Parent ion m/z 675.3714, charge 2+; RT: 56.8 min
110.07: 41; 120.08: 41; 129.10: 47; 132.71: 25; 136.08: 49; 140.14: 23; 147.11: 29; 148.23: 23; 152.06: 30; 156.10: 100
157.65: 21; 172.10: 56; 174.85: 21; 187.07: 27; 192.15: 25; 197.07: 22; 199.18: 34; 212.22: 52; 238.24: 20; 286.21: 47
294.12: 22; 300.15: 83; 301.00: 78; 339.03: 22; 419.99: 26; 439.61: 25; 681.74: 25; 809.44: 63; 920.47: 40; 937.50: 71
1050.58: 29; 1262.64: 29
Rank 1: ADLIQFDK[+72.0211]LSK
Match confidence: probable, 90%
Alternative assignments: nothing close
PTMs: lactylation on K8
Molecular formula: C61H100N14O20
Error: +3.3 ppm
Explained intensity: 35%
Backbone bonds with an ion: 5 of 10
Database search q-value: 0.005
Neutral mass: 1348.728 Da
Order taken from the database: A1-D2, F6-S10
Explained peaks: {"F immonium": 120.08, "y1-H2O": 129.10, "y1": 147.11, "b2": 187.07, "b3": 300.15, "y6": 809.44, "y7-NH3": 920.47, "y7": 937.50, "y8": 1050.58}

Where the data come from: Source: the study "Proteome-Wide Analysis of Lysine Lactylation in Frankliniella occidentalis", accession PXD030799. Sample organism: Frankliniella sp. BIOUG14947-G11. Sample conditions: material: whole insect; extract: anti-lactyllysine immunoaffinity enrichment. Protein digestion was performed with trypsin. Acquired on Q Exactive HF with HCD.